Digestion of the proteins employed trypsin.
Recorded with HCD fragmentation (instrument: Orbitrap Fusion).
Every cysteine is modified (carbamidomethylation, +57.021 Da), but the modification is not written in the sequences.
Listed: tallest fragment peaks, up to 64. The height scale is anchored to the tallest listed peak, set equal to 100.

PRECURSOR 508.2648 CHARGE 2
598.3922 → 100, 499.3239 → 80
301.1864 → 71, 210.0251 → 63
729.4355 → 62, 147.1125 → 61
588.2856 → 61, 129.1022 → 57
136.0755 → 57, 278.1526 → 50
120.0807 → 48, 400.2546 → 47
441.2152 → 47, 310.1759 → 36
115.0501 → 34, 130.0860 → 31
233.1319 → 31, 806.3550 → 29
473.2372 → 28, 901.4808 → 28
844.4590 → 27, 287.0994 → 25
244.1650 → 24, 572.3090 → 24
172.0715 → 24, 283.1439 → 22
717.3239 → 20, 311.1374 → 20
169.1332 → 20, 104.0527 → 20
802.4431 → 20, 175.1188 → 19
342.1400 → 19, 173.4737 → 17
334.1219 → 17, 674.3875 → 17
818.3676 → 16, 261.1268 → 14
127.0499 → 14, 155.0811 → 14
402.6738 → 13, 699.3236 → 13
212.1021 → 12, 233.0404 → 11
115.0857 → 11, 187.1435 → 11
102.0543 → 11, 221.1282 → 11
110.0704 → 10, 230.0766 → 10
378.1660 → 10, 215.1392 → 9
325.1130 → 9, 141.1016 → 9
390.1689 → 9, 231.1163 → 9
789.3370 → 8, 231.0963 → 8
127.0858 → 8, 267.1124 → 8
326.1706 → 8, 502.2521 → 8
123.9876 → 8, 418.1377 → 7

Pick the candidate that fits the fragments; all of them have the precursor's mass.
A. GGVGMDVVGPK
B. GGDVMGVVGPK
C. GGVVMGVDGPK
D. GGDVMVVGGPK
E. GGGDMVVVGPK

Option E: GGGDMVVVGPK.

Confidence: 0.99
Labelled peaks:
mz,ion
104.0527,Imm-M
115.0501,b2+
129.1022,y1-H2O+
130.0860,y1-NH3+
147.1125,y1+
172.0715,b3+
230.0766,internal GGD
244.1650,y2+
287.0994,b4+
301.1864,y3+
400.2546,y4+
418.1377,b5+
499.3239,y5+
598.3922,y6+
729.4355,y7+
844.4590,y8+
901.4808,y9+